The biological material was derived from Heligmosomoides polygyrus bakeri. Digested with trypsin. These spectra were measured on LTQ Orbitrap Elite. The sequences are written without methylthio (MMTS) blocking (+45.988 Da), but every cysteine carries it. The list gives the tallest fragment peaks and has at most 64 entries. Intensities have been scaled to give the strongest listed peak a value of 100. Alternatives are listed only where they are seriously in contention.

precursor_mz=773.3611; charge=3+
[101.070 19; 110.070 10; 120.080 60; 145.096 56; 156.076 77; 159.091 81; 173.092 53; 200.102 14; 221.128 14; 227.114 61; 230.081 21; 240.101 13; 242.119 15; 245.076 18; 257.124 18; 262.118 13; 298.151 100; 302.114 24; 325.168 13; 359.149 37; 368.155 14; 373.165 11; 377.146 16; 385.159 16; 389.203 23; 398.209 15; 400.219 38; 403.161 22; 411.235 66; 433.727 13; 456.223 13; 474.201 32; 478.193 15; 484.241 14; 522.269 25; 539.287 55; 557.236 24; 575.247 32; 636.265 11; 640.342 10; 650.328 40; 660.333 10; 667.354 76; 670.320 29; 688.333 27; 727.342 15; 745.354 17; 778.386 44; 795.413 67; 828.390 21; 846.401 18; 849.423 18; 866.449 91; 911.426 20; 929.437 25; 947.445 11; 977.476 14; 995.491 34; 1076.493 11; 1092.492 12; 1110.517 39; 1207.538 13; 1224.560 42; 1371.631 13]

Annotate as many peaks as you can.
{"y1 +H": 156.076, "y2 +A": 227.114, "y3 +A": 298.151, "y4 +L": 411.235, "y5 +Q": 539.287, "y6 +Q": 667.354, "y7 +Q": 795.413, "y7²⁺": 398.209, "y8 +A": 866.449, "y8²⁺": 433.727, "y9 +E": 995.491, "y10 +D": 1110.517, "y11 +N": 1224.560, "y12 +F": 1371.631, "b2 +TA": 173.092, "b4 +WD": 474.201, "b5 +T": 575.247, "b6 +L": 688.333, "b7 +G": 745.354, "b8 +T": 846.401, "b9 +T": 947.445, "y5-NH3": 522.269, "y6-NH3": 650.328, "y7-NH3": 778.386, "y8-NH3": 849.423, "y9-H2O": 977.476, "y11-NH3": 1207.538, "b5-H2O": 557.236, "b6-H2O": 670.320, "b7-H2O": 727.342, "b8-H2O": 828.390, "b9-H2O": 929.437, "a2": 145.096, "a6": 660.333, "internal AQ": 200.102, "internal DE": 245.076, "internal QQ": 257.124, "internal FN": 262.118, "internal WD": 302.114, "internal FND": 377.146, "internal WDT": 403.161, "internal AQQQ": 456.223, "internal TFND": 478.193, "immonium Q": 101.070, "immonium H": 110.070, "immonium F": 120.080, "immonium W": 159.091}

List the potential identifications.
1. TAWDTLGTTFNDEAQQQLAAH (prob. 99%)

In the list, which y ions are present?
y1, y2, y3, y4, y5, y6, y7, y8, y9, y10, y11 and y12.

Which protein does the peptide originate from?
GLOBIN domain-containing protein (HPBE_LOCUS26522, A0A183GV03), residues 151 to 171; it is shared, with other genes numbering 1.